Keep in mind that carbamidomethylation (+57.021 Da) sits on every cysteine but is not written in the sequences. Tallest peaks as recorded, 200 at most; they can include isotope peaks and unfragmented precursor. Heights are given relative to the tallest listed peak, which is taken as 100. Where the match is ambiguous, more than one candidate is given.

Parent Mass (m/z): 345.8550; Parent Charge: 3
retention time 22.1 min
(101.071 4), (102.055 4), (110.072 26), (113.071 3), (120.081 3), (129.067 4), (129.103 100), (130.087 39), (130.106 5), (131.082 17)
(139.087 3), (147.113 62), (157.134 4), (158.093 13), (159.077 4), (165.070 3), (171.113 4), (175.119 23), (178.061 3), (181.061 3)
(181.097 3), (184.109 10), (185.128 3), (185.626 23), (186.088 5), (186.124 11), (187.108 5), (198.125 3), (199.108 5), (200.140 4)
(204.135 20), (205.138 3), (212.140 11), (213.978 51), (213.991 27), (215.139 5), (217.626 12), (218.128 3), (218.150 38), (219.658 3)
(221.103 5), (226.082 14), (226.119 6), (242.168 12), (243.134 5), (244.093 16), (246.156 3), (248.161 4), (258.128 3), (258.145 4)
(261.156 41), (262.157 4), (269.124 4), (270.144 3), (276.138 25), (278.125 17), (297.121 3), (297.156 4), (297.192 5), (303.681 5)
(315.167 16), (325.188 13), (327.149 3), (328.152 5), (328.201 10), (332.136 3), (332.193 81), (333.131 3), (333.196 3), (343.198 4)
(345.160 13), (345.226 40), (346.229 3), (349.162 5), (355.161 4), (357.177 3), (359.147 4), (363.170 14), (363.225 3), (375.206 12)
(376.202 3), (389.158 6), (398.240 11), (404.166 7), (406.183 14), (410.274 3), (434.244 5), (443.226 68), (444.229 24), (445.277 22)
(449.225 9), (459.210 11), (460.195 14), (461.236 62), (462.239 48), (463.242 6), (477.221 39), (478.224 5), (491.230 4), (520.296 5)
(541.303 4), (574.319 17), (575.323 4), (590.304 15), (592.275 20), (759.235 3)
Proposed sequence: M[+15.9949]KSVIENAK
ID confidence: near certain, 99%
PTMs: oxidation on M1; Molecular formula: C43H78N12O15S; Error: +0.1 ppm; Explained intensity: 42%; Backbone bonds with an ion: 7 of 8; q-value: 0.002; Neutral mass: 1034.543 Da
Fragment matches: 147.113 y1, 218.150 y2, 332.193 y3, 461.236 y4, 574.319 y5, 276.138 b2, 363.170 b3, 129.103 y1-H2O, 130.087 y1-NH3, 200.140 y2-H2O, 315.167 y3-NH3, 443.226 y4-H2O, 212.140 b2-CH4SO, 258.128 b2-H2O, 398.240 b4-CH4SO, 357.177 int(IEN), 102.055 immonium E, 130.106 y1-H2O isotope, 333.196 y3 isotope, 444.229 y4-H2O isotope, 575.323 y5 isotope

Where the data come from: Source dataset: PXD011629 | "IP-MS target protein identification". Recorded for this sample: material: SDS-PAGE gel band of immunoprecipitate; treatment: immunoprecipitation with monoclonal antibody; extract: antibody pull-down, in-gel digest. The protease here was trypsin. Fragmentation type: HCD.